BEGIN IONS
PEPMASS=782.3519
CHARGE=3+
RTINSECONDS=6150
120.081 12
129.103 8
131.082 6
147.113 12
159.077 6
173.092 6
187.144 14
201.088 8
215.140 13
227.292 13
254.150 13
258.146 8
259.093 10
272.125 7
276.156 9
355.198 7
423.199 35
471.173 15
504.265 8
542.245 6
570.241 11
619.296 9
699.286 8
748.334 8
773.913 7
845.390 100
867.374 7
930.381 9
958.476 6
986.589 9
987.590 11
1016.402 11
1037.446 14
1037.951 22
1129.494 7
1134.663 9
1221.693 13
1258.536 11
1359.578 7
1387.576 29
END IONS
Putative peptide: GTITLEEC(+45.99)TIEEIPEDEVEK with a sodium ion in place of a proton (+21.982 Da); the site is not settled 90%
Fragment matches: 129.103 y1-H2O+, 131.082 a2+, 147.113 y1+, 159.077 b2+, 187.144 int. TI-CO, 215.140 int. TI, 254.150 b3-H2O+, 258.146 y2-H2O+, 259.093 int. EE, 276.156 y2+, 355.198 b4-H2O+, 423.199 y7++, 471.173 int. PEDE, 504.265 y4+, 570.241 int. PEDEV, 619.296 y5+, 699.286 int. PEDEVE, 748.334 y6+, 845.390 y7+, 930.381 y15++, 958.476 y8+, 1016.402 b9+, 1037.446 y17++, 1037.951 y17++ M+1, 1129.494 b10+, 1258.536 b11+, 1359.578 a12+, 1387.576 b12+

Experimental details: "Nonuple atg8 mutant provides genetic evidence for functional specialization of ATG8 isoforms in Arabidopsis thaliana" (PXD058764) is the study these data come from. Sample organism: Arabidopsis thaliana. Sample conditions: strain: Col-0; material: seedlings, 7-day-old; extract: streptavidin pull-down of biotinylated proteins, on-bead trypsin digest. The digestion used trypsin. The fragmentation method was HCD, and the measurements were made on Orbitrap Exploris 480.